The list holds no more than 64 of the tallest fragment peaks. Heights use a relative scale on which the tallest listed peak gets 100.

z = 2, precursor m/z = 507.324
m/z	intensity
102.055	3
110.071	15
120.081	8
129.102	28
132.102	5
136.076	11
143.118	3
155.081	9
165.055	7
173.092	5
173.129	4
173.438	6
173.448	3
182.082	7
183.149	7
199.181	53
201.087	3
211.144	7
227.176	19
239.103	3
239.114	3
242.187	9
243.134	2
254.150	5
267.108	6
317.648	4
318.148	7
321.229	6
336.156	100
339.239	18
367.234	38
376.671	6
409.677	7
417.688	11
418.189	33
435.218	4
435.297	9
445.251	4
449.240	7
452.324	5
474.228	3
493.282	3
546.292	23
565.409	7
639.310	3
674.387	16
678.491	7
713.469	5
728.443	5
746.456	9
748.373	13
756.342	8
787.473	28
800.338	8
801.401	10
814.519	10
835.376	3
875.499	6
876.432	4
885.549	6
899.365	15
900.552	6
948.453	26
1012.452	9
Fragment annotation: 336.156 y3; 199.181 a2; 787.473 y7; 546.292 y5; 227.176 b2; 339.239 IKP internal; 674.387 y6; 136.076 imm Y; 565.409 b5; 449.240 y4; 678.491 b6; 182.082 y1; 900.552 y8; 452.324 IIKP internal; 239.103 y2
First choice: IIIKPLPGY (99%)
Modified residues: none
Chemical formula: C51H84N10O11
Theoretical neutral mass: 1012.6321 Da
Share of listed intensity explained: 43%
Cleavages seen: 8 of 8
Source protein: Glycerophosphocholine phosphodiesterase GPCPD1 (GPCPD1, Q9NPB8)
Position in protein: 293-301
Species: Homo sapiens

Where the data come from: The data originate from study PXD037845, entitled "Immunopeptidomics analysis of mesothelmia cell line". Sample species: Homo sapiens. HLA class I immunopeptidome of a patient-derived epithelioid mesothelioma cell line, explored to find candidate tumor antigens (cancer testis antigens, endogenous retrovirus-derived and modified peptides) for vaccines. HLA-I peptides were immunoprecipitated from one cell line and fractionated into 10 pooled RP-HPLC fractions, each analysed by LC-MS/MS. The peptides under study were measured in the absence of a protease digestion step. Spectra were acquired on Orbitrap Fusion.